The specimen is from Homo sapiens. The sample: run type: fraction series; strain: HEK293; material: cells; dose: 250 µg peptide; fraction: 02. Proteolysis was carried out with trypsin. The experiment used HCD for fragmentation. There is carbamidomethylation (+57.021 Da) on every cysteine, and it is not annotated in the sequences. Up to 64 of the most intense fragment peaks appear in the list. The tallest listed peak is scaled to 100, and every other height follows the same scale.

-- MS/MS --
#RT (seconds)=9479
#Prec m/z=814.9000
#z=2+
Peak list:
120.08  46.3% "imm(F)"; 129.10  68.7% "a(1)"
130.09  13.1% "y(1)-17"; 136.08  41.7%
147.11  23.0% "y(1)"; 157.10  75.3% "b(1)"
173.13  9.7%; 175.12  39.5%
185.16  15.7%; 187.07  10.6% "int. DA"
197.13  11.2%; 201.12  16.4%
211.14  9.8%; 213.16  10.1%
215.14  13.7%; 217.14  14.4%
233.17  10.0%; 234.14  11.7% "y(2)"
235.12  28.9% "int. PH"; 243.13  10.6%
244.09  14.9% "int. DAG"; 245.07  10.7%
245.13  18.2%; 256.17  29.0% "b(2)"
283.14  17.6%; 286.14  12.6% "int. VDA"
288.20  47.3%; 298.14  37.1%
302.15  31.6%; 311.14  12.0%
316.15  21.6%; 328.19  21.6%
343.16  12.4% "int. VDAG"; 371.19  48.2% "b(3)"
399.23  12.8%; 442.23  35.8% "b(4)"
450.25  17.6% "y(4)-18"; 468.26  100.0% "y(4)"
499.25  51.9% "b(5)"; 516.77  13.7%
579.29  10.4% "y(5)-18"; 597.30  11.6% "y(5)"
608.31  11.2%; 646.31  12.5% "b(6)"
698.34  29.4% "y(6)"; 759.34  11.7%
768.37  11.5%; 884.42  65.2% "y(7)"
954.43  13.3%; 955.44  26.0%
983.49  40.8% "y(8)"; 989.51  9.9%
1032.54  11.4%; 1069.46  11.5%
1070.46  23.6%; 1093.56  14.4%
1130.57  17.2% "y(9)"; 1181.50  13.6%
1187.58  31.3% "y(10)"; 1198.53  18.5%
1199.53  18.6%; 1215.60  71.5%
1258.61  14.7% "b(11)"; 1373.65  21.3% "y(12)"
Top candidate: [+43.0058]-LVDAGFVWTEPHSK, high, 99%
Modifications: carbamylation on the N-terminus | Formula: C75H109N19O22 | Calculated monoisotopic mass: 1627.7995 Da | Share of listed intensity explained: 54% | Cleavages seen: 13 of 13 | Protein: 60S ribosomal export protein NMD3 (NMD3, Q96D46) | Protein positions: 95-108 | Order not shown by the fragments: none